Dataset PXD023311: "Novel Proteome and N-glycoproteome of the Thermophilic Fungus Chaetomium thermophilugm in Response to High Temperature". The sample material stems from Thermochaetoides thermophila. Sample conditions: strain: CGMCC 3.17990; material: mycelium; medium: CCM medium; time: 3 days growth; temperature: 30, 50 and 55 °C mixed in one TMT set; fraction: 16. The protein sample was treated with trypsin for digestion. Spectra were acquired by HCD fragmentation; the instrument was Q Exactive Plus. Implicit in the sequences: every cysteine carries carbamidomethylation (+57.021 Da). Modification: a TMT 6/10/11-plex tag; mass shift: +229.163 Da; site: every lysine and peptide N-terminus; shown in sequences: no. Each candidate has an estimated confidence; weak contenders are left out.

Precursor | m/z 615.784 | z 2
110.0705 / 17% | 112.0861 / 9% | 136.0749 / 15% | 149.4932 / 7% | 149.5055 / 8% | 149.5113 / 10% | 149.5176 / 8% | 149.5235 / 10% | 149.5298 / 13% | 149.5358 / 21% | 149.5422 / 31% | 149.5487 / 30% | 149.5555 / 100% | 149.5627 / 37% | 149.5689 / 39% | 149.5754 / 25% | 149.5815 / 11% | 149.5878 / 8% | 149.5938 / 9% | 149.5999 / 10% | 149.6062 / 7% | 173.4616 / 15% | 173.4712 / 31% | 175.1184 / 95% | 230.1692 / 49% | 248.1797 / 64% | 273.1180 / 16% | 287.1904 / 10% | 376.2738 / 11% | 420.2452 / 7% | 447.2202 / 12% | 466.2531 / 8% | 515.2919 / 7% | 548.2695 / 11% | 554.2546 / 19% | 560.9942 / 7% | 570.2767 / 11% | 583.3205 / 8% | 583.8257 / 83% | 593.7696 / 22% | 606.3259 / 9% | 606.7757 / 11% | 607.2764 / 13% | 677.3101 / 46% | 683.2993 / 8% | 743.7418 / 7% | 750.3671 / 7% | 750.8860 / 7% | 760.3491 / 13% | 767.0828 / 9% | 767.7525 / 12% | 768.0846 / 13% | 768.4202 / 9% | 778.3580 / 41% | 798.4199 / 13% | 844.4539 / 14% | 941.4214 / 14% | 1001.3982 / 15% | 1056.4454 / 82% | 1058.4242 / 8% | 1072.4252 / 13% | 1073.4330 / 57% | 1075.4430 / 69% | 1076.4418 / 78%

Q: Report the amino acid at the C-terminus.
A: It is arginine (R).

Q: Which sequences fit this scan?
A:
1. GCTETYDR (99%)

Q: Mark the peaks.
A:
175.1184,y1
1056.4454,b7
230.1692,intact tag
677.3101,b4
778.3580,b5
554.2546,y4
273.1180,y2-NH3
136.0749,Y immonium
941.4214,b6
760.3491,b5-H2O
607.2764,precursor-H2O 2+ M+1
447.2202,b2
606.7757,precursor-H2O 2+
548.2695,b3
287.1904,b1
112.0861,R-NH3 immonium
683.2993,y5
750.3671,a5

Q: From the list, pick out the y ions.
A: y1, y4 and y5.

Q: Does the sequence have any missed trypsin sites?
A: Zero missed sites.

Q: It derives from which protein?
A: Crh-like protein (CTHT_0040700, G0SA20, Chaetomium thermophilum), residues 144 to 151.